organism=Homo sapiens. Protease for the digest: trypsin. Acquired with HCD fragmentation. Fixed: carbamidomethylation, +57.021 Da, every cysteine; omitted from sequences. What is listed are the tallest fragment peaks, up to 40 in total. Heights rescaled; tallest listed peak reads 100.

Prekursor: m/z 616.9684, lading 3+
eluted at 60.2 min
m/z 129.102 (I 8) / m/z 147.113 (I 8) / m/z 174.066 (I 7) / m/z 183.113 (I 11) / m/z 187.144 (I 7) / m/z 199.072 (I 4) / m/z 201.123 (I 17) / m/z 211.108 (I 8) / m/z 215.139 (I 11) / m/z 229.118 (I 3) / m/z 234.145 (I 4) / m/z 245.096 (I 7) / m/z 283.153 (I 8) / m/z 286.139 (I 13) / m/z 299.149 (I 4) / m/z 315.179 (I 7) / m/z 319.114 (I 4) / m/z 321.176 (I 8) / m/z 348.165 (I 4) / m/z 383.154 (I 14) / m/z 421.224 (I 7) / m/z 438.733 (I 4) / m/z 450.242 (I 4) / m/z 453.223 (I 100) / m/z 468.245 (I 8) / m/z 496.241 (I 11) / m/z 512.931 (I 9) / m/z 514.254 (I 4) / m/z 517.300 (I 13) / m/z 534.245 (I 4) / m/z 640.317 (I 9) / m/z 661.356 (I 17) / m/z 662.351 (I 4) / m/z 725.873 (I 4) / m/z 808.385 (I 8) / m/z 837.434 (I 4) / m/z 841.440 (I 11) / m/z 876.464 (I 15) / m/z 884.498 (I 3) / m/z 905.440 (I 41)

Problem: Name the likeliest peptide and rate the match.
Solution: EVDGLLTSEPM(+15.99)GSPVSSK
Confidence: near certain, 99%
Also possible: nothing close

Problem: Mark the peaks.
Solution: y9++ at 453.22; y9 at 905.44; a2 at 201.12; y7 at 661.36; b4-H2O at 383.15; y5 at 517.30; DGL internal at 286.14; y9-CH4SO at 841.44; LT internal at 215.14; b5-H2O at 496.24; y3 at 321.18; b2-H2O at 211.11; y1-H2O at 129.10; y1 at 147.11; y8 at 808.39; LT-CO internal at 187.14; y9-CH4SO++ at 421.22; PM(+15.99) internal at 245.10; b5 at 514.25; y2 at 234.15; b2 at 229.12

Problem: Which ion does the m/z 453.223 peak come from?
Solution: That peak, m/z 453.223, is y9++: the last 9 residues (PMGSPVSSK), charge 2+.

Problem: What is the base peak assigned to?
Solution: The ion observed at m/z 453.223 is y9++. It represents the last 9 residues (PMGSPVSSK), charge 2+.

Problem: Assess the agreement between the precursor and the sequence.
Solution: Computed m/z 616.9680, giving +0.6 ppm error.